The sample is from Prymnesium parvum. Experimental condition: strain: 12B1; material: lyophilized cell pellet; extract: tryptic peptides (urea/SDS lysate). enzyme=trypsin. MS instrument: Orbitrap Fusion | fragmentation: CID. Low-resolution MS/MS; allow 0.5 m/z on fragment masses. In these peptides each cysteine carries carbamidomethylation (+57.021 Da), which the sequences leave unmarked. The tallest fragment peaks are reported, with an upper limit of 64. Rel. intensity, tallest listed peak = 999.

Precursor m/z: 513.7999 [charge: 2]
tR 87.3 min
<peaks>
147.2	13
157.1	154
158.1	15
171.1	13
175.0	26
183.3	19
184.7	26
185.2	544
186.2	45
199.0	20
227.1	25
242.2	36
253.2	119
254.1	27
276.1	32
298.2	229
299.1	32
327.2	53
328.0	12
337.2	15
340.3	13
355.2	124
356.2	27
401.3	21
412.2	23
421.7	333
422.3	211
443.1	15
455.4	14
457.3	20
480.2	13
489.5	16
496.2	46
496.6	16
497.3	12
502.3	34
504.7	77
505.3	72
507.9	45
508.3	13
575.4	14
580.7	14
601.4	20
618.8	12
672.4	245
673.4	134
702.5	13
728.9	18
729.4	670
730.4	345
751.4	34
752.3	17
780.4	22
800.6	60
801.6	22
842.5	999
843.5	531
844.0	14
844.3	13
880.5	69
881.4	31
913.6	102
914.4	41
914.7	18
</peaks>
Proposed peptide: IAIGPWIEK
Assignment confidence: near certain, 99%
Molecular formula: C50H79N11O12
Intensity explained: 77%
Backbone bonds with an ion: 6 of 8
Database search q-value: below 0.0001
Organism: Prymnesium parvum
Measured neutral mass: 1025.585 Da
Residues whose order the peaks leave open: P5-I7
Peak assignments:
mz,ion
276.1,y2
672.4,y5
729.4,y6
842.5,y7
421.7,y7(2+)
913.6,y8
185.2,b2
298.2,b3
355.2,b4
751.4,b7
880.5,b8
157.1,a2
327.2,a4
356.2,b4 isotope
673.4,y5 isotope
730.4,y6 isotope
752.3,b7 isotope
843.5,y7 isotope
881.4,b8 isotope